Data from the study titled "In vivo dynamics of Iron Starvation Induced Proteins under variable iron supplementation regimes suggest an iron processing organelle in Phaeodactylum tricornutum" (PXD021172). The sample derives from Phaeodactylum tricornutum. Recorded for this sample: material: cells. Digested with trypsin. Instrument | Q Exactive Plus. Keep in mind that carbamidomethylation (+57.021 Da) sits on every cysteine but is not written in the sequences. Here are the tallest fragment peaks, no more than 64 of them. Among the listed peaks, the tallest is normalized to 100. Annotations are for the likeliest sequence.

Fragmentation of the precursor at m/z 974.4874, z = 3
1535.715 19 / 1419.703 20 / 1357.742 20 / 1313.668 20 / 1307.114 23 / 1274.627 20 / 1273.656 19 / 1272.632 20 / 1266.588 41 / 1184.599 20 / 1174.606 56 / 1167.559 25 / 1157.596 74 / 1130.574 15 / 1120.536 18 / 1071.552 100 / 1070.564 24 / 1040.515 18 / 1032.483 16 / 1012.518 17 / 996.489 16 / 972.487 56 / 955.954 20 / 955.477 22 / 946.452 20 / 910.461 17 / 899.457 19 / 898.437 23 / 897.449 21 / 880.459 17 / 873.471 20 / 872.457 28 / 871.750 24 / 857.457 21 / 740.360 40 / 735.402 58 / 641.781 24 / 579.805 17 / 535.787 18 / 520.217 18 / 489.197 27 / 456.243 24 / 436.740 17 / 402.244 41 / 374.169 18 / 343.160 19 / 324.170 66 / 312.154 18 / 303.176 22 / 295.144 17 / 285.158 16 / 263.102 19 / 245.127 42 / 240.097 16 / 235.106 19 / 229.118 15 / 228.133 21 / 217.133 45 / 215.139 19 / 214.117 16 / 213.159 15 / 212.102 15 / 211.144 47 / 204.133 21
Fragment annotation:
int. VGA	228.133
y3	303.176
int. PFE	374.169
y4	402.244
y8^2+	436.740
int. PFED	489.197
y10^2+	535.787
y7	735.402
y8	872.457
b8	899.457
y17-18^2+	946.452
b9	1012.518
y10	1070.564
y11	1157.596
y12	1272.632
b11	1274.627
y13	1419.703
What it could be: {"VPLPFEDTLFDIDFDSPTHGYLVGAR": "strong"}
Mods: none; Molecular formula: C136H197N31O41; Monoisotopic mass: 2920.4283 Da; Intensity explained: 28%; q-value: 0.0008; Protein's organism: Phaeodactylum tricornutum; Measured neutral mass: 2920.440 Da; Order taken from the database: V1-T8, F10-D11, I12-D13, P17-T18, G20-L22, G24-R26